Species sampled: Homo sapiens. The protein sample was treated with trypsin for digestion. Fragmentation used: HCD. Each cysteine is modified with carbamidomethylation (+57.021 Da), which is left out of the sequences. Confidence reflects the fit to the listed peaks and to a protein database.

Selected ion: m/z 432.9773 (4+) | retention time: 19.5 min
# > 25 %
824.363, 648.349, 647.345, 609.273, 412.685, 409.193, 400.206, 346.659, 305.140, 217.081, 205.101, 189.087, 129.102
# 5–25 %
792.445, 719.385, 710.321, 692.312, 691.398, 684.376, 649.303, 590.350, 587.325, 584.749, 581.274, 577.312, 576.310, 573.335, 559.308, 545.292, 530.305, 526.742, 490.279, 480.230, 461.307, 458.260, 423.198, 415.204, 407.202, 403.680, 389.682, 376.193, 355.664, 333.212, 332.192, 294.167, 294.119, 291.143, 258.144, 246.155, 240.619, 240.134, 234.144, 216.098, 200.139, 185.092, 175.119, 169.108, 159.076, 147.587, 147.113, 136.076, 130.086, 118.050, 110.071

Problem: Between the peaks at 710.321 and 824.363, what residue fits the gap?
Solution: The residue matching the gap of 114.042 is asparagine (N), residue mass 114.043.

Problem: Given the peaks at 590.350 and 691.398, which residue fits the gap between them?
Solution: Delta = 101.048; match: threonine (T) (residue mass 101.048).

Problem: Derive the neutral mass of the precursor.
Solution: By the relation M = (m/z − 1.00728) × 4, M is 1727.880 Da.

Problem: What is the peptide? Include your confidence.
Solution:
* RHDAETNITTEKVSK | almost certain, 99%

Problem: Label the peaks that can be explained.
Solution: 110.071 -> imm H, 129.102 -> y1-H2O, 130.086 -> y1-NH3, 147.113 -> y1, 147.587 -> b2²⁺, 205.101 -> b3²⁺, 216.098 -> int. TN, 234.144 -> y2, 240.134 -> int. EK-H2O, 240.619 -> b4²⁺, 258.144 -> int. EK, 294.167 -> b2, 305.140 -> b5²⁺, 333.212 -> y3, 346.659 -> b6-H2O²⁺, 355.664 -> b6²⁺, 403.680 -> b7-H2O²⁺, 409.193 -> b3, 412.685 -> b7²⁺, 458.260 -> int. TEKV, 461.307 -> y4, 480.230 -> b4, 581.274 -> a5, 590.350 -> y5, 609.273 -> b5, 691.398 -> y6, 692.312 -> b6-H2O, 710.321 -> b6, 792.445 -> y7, 824.363 -> b7

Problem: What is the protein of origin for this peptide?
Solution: Kinesin-like protein KIF1A (KIF1A, Q12756), residues 229 to 243.

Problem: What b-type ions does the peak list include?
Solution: b2, b3, b4, b5, b6 and b7.

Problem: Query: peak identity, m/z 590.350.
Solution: Identity of m/z 590.350: y5 - the last 5 residues (EKVSK), charge 1+.

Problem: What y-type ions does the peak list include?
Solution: y1, y2, y3, y4, y5, y6 and y7.